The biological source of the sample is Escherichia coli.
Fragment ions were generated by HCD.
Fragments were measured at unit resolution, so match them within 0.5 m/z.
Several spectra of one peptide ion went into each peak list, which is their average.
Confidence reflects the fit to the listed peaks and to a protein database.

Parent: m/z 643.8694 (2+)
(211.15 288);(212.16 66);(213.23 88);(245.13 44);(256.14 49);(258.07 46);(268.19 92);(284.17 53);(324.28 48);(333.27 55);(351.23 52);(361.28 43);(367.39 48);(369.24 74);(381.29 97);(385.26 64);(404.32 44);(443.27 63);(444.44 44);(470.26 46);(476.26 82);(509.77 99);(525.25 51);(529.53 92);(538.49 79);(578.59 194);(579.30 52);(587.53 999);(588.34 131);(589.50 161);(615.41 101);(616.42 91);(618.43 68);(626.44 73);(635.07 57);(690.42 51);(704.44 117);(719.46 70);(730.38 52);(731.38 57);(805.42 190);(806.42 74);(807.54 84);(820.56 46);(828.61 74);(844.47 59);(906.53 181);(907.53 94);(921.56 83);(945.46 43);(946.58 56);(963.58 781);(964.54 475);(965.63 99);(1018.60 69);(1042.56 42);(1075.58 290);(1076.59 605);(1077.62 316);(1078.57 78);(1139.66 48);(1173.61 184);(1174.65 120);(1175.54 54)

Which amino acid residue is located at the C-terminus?
Arginine (R).

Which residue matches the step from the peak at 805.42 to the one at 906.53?
Difference 101.11, in line with threonine (T) (residue mass 101.05).

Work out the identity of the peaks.
476.26,y4
589.50,y5
704.44,y6
805.42,y7
906.53,y8
963.58,y9
1076.59,y10
1173.61,y11
587.53,y11^2+
211.15,b2
324.28,b3
381.29,b4
245.13,y2-NH3
945.46,y9-H2O
946.58,y9-NH3
578.59,y11-H2O^2+
635.07,precursor-H2O^2+
806.42,y7 isotope
907.53,y8 isotope
964.54,y9 isotope
1077.62,y10 isotope
1174.65,y11 isotope

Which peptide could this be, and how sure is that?
IPLGTTDITLSR - confident

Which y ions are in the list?
y4, y5, y6, y7, y8, y9, y10 and y11.

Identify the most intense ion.
That peak, m/z 587.53, is y11^2+: the last 11 residues (PLGTTDITLSR), charge 2+.

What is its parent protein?
NADH-specific methylglyoxal reductase (ydjG, P77256), residues 4 to 15.

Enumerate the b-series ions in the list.
b2, b3 and b4.